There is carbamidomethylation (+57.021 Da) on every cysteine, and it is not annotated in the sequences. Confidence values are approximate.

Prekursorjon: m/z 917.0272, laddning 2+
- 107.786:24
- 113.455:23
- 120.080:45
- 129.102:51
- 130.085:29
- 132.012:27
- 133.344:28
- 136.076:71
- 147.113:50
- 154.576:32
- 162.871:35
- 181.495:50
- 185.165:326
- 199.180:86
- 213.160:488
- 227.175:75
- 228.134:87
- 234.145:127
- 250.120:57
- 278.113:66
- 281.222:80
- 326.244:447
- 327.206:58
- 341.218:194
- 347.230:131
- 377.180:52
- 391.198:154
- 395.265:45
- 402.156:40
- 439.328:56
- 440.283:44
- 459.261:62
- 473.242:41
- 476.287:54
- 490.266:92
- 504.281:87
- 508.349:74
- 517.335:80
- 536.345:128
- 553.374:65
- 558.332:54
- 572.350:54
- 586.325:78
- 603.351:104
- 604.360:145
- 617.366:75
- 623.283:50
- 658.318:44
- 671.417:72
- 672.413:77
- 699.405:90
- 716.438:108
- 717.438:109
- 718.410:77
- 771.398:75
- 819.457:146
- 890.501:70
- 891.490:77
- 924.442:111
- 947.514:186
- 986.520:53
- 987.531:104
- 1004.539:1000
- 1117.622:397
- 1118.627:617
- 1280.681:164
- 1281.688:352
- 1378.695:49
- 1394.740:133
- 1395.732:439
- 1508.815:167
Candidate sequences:
* VLLLNYIGGATNSGILSK (almost certain, 99%)
PTMs: none
Error: -0.5 ppm
Backbone bonds with an ion: 15 of 17
Protein's organism: Pisum sativum
Neutral mass: 1832.040 Da
Peak labels:
147.113,y1+
234.145,y2+
347.230,y3+
517.335,y5+
604.360,y6+
718.410,y7+
819.457,y8+
890.501,y9+
947.514,y10+
1004.539,y11+
1117.622,y12+
1280.681,y13+
1394.740,y14+
213.160,b2+
326.244,b3+
439.328,b4+
553.374,b5+
716.438,b6+
129.102,y1-H2O+
130.085,y1-NH3+
986.520,y11-H2O+
536.345,b5-NH3+
699.405,b6-NH3+
185.165,a2+
199.180,internal LL-CO
227.175,internal LL
228.134,internal LN
250.120,internal NY-CO
278.113,internal NY
341.218,internal LLN
391.198,internal LNY
504.281,internal LLNY
136.076,imm. Y

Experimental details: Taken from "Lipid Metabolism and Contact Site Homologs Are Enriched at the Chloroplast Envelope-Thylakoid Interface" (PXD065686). Organism: Lathyrus oleraceus. The sample: material: chloroplast membrane fraction; extract: sucrose gradient membrane fraction, in-gel tryptic digest. Enzymatic digestion was performed using trypsin. Spectrometer: Orbitrap Eclipse.